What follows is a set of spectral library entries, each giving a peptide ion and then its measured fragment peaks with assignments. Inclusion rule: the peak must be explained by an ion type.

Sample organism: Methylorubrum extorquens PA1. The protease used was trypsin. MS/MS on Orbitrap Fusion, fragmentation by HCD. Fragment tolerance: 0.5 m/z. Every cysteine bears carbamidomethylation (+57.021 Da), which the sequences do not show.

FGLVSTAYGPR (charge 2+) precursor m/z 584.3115
175.11 109 y1
177.10 84 a2
205.12 274 b2
300.03 74 b3-H2O
318.10 544 b3
329.12 99 y3
389.24 175 a4
492.24 104 y4
563.29 174 y5
575.46 127 precursor-H2O(2+)
664.42 249 y6
751.41 999 y7
752.42 163 y7+i
850.45 360 y8
851.42 101 y8+i
1020.57 59 y10
How sure: confident

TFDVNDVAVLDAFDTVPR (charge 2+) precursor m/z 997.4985
120.11 219 immonium F
221.07 633 a2
272.09 801 y2
364.09 990 b3
365.03 185 b3+i
371.09 333 y3
435.28 245 a4
472.15 267 y4
587.29 371 y5
674.38 255 b6-H2O
692.12 174 b6
805.33 448 y7
862.53 169 b8
920.50 497 y8
1033.51 999 y9
1132.65 490 y10
1133.70 193 y10+i
1203.87 519 y11
1302.78 172 y12
How sure: confident

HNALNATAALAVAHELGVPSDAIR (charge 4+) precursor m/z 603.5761
157.24 118 y1-H2O
252.09 146 b2
329.74 999 y6(2+)
359.25 106 y3
474.18 125 y4
550.34 124 b5
561.40 263 y5
621.25 188 b6
658.40 845 y6
659.41 351 y6+i
678.37 181 b14(2+)
718.24 200 y14(2+)
742.94 122 b15(2+)
758.90 82 y23(3+)
814.68 142 y8
828.15 699 b17(2+)
845.81 184 y17(2+)
846.56 148 b9-H2O
877.75 178 b18(2+)
927.66 136 y9
How sure: confident

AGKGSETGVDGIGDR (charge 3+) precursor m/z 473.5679
129.14 786 b2 or b3(2+)
157.04 124 y1-H2O
158.06 124 y1-NH3 or b4(2+)
175.06 488 y1
240.16 115 b3-NH3
330.06 110 y3-NH3
347.15 788 y3
460.14 128 y4
517.26 952 y5
518.33 243 y5+i
632.38 999 y6
633.39 321 y6+i
688.37 548 b8
How sure: confident